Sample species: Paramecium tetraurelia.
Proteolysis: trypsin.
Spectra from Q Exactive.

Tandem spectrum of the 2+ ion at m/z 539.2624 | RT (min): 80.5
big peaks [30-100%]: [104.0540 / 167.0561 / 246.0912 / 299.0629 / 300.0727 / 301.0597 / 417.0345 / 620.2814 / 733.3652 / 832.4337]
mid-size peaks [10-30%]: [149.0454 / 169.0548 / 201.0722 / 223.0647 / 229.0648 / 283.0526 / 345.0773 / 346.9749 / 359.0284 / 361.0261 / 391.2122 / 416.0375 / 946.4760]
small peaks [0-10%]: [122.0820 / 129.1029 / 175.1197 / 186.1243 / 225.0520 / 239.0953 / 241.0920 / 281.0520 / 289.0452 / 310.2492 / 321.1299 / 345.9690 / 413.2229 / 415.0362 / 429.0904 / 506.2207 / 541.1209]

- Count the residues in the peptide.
  The peptide has 9 residues.

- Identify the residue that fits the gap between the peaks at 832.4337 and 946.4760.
  The spacing of 114.0423 matches asparagine (N), whose residue mass is 114.0429.

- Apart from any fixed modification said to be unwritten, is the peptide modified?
  No, there is none to report.

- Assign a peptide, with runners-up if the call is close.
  {"MNVLNDCLR": "99%"}

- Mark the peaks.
    104.0540 M immonium
  175.1197 y1
  229.0648 b2-NH3
  246.0912 b2
  391.2122 y3
  620.2814 y5
  733.3652 y6
  832.4337 y7
  946.4760 y8

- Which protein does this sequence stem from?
  Chromosome undetermined scaffold_119, whole genome shotgun sequence (GSPATT00012074001, A0BNY3), residues 4 to 12; it is shared, with other genes numbering 2.